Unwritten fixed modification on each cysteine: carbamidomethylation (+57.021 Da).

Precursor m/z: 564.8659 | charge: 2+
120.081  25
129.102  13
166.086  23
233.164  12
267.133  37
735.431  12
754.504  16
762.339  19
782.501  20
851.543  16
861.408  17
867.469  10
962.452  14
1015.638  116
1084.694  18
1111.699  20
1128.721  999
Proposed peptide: FLLRRIPTL
Match confidence: uncertain, 60%
Observed mass: 1127.717 Da
Fragment assignments:
F immonium	120.08
a2	233.16
b6-17	782.50
y7-17	851.54
precursor	1128.72

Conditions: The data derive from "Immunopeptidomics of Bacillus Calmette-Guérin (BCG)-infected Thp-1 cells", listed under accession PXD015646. Sample details: organism: Homo sapiens infected with Mycobacterium bovis BCG; strain: THP-1; material: macrophage-like cells (PMA-differentiated); treatment: infection with BCG-GFP; extract: HLA class I-bound peptides (W6/32 immunoprecipitation); fraction: pooled odd HPLC fractions. The peptides were not produced by a protease digestion step. Analysis was carried out on Orbitrap Fusion Lumos.